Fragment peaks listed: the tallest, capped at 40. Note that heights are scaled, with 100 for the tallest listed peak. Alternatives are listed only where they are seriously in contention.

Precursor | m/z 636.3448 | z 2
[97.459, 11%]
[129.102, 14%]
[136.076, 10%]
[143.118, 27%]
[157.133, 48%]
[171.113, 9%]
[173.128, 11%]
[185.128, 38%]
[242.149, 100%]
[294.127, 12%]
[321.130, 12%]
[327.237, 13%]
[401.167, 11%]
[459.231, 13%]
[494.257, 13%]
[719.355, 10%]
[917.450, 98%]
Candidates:
#1 ALGLPTSDELQK - strong, 90%
Mods: none
Formula: C55H94N14O20
Monoisotopic mass: 1270.6769 Da
Precursor mass error: -1.4 ppm
Intensity explained: 82%
Source protein: CS domain-containing protein (CHLRE_17g711650v5, A0A2K3CPM2)
Location: 310-321
Species: Chlamydomonas reinhardtii
Precursor neutral mass: 1270.675 Da
What each peak is: y1-H2O 129.10; internal LG-CO 143.12; a2 157.13; internal LG 171.11; b2 185.13; b3 242.15; internal PTSD 401.17; y8²⁺ 459.23; y6 719.36; y8 917.45

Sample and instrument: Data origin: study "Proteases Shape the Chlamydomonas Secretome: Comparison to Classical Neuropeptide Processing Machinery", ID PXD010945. Sampled organism(s): Chlamydomonas reinhardtii. Recorded for this sample: material: soluble secretome of mating gametes; extract: SDS-PAGE gel slice, tryptic digest. Enzyme used for proteolysis: trypsin. Spectra were acquired on Orbitrap Fusion.